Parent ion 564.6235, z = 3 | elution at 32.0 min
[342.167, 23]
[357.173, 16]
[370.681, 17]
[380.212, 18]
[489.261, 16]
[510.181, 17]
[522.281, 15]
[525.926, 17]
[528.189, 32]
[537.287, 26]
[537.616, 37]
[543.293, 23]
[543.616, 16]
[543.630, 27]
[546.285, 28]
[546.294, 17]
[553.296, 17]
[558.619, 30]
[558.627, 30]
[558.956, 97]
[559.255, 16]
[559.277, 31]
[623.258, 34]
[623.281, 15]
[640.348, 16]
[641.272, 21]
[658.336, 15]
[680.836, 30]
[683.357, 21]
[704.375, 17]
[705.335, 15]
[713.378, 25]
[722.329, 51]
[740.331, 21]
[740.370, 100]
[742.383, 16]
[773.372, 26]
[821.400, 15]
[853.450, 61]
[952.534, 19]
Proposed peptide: EHM[+15.9949]NLVVIGHIDNGK
Assignment confidence: 99%
PTMs: oxidation on M3
Theoretical neutral mass: 1690.8461 Da
Precursor error: +1.5 ppm
Explained intensity: 63%
Bond coverage: 9 of 14
Protein match: Elongation factor 1-alpha (tuf, A0ABY6HQ50)
Residues: 6-20
Taxon: Candidatus Lokiarchaeum
Order taken from the database: E1-H2, M3-N4, I11-G14
Interpreted peaks:
546.285	y5
683.357	y6
740.370	y7
370.681	y7(2+)
853.450	y8
952.534	y9
713.378	y13(2+)
528.189	b4
641.272	b5
740.331	b6
773.372	b14(2+)
704.375	y13-H2O(2+)
510.181	b4-H2O
623.258	b5-H2O
722.329	b6-H2O
821.400	b7-H2O
543.293	precursor-CH4SO(3+)
558.619	precursor-H2O(3+)
558.956	precursor-NH3(3+)
543.630	precursor-CH4SO(3+) iso1

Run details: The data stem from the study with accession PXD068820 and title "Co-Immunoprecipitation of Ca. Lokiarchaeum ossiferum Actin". Species: Candidatus Lokiarchaeum ossiferum. Conditions of this sample: material: formaldehyde-crosslinked cell lysate; treatment: anti-Lokiactin antibody pull-down; extract: immunoprecipitation, on-bead digest. Proteins were proteolysed with trypsin. The mass spectrometer was timsTOF HT.